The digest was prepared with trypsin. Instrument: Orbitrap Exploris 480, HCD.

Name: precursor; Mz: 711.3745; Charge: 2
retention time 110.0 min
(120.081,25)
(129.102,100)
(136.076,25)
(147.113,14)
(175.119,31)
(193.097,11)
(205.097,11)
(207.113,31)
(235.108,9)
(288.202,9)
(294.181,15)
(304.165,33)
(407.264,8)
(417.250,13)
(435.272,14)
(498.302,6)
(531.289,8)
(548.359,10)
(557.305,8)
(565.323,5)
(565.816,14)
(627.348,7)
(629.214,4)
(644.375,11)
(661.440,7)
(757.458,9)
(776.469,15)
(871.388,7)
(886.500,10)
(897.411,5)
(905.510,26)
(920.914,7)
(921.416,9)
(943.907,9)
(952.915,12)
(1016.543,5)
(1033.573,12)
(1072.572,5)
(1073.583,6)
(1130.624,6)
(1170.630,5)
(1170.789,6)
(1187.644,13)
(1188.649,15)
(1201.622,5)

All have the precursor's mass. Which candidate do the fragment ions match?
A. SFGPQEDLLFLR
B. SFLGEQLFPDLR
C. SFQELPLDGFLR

A

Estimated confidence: 99%
Labelled peaks: {"y_1": 175.12, "y_2": 288.20, "y_3": 435.27, "y_4": 548.36, "y_5": 661.44, "y_6": 776.47, "y_7": 905.51, "y_8": 1033.57, "y_9": 1130.62, "y_9^2": 565.82, "y_10": 1187.64, "b_2": 235.11, "y_8-17": 1016.54, "y_9-17^2": 557.31, "y_10-17": 1170.63, "a_2": 207.11, "Imm-F": 120.08, "y_10 M+1": 1188.65}